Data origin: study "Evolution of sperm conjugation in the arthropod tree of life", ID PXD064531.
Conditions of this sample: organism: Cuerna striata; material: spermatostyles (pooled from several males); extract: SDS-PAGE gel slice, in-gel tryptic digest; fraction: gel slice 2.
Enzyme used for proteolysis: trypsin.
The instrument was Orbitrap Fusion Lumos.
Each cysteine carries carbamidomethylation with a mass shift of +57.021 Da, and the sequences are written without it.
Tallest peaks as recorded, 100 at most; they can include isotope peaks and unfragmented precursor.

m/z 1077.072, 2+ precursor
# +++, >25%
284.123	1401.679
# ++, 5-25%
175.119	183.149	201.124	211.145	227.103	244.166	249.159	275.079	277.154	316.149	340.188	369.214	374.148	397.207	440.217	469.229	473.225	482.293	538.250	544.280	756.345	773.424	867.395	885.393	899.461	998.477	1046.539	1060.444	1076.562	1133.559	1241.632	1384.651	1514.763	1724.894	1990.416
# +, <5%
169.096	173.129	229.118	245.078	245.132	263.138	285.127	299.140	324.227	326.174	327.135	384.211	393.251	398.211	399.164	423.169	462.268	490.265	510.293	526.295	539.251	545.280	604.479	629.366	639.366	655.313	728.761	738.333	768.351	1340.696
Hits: {"SIDLPLLPGNSFPNNIGQTR": "very strong, 99%"}
Elemental formula: C95H153N27O30; Explained intensity: 36%; Bond coverage: 10 of 19; Measured neutral mass: 2152.129 Da
Peak labels:
173.129	a2
175.119	y1
201.124	b2
316.149	b3
324.227	int LPL
526.295	b5
639.366	b6
899.461	y8
1046.539	y9
1133.559	y10
1384.651	y13-NH3
1401.679	y13
1514.763	y14
1724.894	y16